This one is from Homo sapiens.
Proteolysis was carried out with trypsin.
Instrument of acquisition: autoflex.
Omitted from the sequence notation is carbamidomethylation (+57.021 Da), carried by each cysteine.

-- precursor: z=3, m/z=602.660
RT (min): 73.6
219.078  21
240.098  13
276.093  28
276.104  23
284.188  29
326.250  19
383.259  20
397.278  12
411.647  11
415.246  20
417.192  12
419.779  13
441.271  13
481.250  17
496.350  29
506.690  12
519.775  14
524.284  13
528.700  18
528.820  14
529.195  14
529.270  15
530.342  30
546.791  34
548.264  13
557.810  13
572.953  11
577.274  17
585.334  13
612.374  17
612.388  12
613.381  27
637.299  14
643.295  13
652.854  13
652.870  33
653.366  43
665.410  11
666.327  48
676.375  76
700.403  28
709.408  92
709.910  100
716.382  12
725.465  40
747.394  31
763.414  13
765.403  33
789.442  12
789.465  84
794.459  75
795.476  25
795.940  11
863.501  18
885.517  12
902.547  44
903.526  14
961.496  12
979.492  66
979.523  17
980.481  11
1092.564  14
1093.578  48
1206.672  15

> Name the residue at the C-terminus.
It is lysine (K).

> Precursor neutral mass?
1804.958 Da, which is the difference m/z − 1.00728 multiplied by 3.

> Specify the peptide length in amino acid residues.
Peptide length = 17 residues.

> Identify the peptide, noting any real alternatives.
1) SMGIIVLLDVVHSHASK (prob. 90%)

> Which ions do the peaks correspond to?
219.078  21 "b2"
240.098  13 "?"
276.093  28 "?"
276.104  23 "b3"
284.188  29 "?"
326.250  19 "?"
383.259  20 "?"
397.278  12 "?"
411.647  11 "?"
415.246  20 "?"
417.192  12 "?"
419.779  13 "?"
441.271  13 "internal VLLD"
481.250  17 "y9-18(2+)"
496.350  29 "?"
506.690  12 "?"
519.775  14 "?"
524.284  13 "?"
528.700  18 "?"
528.820  14 "?"
529.195  14 "?"
529.270  15 "y5"
530.342  30 "?"
546.791  34 "y10(2+)"
548.264  13 "?"
557.810  13 "?"
572.953  11 "?"
577.274  17 "?"
585.334  13 "?"
612.374  17 "?"
612.388  12 "?"
613.381  27 "?"
637.299  14 "?"
643.295  13 "?"
652.854  13 "?"
652.870  33 "y12(2+)"
653.366  43 "y12(2+) 13C"
665.410  11 "?"
666.327  48 "y6"
676.375  76 "?"
700.403  28 "y13-18(2+)"
709.408  92 "y13(2+)"
709.910  100 "y13(2+) 13C"
716.382  12 "?"
725.465  40 "?"
747.394  31 "y7-18"
763.414  13 "?"
765.403  33 "y7"
789.442  12 "?"
789.465  84 "?"
794.459  75 "y15(2+)"
795.476  25 "?"
795.940  11 "?"
863.501  18 "?"
885.517  12 "?"
902.547  44 "?"
903.526  14 "?"
961.496  12 "?"
979.492  66 "y9"
979.523  17 "?"
980.481  11 "?"
1092.564  14 "y10"
1093.578  48 "?"
1206.672  15 "?"